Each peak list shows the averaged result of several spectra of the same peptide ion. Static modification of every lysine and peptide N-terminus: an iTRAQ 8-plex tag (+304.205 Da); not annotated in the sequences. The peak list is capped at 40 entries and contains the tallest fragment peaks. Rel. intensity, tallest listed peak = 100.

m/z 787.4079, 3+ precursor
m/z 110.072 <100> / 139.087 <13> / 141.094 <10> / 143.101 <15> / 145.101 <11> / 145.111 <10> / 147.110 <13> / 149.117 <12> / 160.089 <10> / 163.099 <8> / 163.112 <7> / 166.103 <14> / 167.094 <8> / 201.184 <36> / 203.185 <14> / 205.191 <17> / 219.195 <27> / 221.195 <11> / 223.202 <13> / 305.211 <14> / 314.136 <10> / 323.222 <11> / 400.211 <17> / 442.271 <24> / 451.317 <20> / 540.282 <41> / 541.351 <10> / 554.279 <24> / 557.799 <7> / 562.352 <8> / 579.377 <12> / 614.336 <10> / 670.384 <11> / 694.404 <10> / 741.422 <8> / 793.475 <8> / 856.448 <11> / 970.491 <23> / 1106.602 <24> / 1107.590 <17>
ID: HVEAN[Deamidated]GGHFPTDVDQK, very strong
Mods: deamidation on N5
Explained intensity: 48%
Backbone bonds with an ion: 11 of 15
Protein match: Potassium-transporting ATPase ATP-binding subunit (kdpB, P03960)
Residues: 404-419
Taxon: Escherichia coli
Ion assignments:
110.07 → imm. H
554.28 → b8^2
442.27 → b1
1106.60 → y7
970.49 → b7
451.32 → y1
1107.59 → y7 isotope
305.21 → whole tag
579.38 → y2
670.38 → b3
856.45 → b5
314.14 → PTD internal
694.40 → y3
562.35 → y2-17
741.42 → b4
793.48 → y4

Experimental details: The sample is from Escherichia coli. Tandem mass spectra were obtained by HCD.